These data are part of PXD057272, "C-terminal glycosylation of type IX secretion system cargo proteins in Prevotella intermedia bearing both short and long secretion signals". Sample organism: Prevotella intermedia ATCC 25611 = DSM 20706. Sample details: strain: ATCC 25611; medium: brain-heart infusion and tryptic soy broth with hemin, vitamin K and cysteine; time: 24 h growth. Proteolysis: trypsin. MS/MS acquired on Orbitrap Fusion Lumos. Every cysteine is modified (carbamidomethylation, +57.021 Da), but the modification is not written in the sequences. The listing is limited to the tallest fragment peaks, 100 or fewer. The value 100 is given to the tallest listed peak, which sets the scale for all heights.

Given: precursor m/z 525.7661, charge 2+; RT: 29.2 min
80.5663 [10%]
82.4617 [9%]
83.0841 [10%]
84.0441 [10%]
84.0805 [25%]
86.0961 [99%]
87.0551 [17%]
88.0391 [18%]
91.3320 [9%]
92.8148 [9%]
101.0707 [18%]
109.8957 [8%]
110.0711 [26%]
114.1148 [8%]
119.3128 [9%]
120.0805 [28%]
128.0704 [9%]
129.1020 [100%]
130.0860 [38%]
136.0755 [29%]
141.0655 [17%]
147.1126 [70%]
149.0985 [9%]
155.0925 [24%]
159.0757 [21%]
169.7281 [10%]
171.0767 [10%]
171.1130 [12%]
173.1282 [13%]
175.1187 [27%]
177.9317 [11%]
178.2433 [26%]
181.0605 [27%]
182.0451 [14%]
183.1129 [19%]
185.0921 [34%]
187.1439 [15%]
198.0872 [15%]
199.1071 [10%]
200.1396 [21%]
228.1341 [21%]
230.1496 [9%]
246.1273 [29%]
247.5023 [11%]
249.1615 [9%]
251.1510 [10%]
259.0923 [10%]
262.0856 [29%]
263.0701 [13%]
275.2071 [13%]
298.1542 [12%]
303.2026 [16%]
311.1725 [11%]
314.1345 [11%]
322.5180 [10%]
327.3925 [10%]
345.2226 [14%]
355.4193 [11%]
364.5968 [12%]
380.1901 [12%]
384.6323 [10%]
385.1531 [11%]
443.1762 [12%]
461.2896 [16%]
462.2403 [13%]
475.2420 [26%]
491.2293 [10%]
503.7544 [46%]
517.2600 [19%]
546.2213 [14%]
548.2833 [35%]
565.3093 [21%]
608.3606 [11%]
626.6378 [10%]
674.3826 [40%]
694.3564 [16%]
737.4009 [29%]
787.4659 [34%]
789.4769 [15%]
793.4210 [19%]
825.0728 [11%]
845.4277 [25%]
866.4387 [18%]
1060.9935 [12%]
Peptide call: [Delta:H(2)C(2)]-TGEEFWKK 0.80
Precursor neutral mass: 1049.518 Da
Fragment matches:
84.0441  imm. E-H2O
84.0805  imm. K-NH3
120.0805  imm. F
128.0704  b1
129.1020  y1-H2O
130.0860  y1-NH3
147.1126  y1
185.0921  b2
275.2071  y2
314.1345  b3
443.1762  b4
461.2896  y3
462.2403  y7++
608.3606  y4
737.4009  y5
866.4387  y6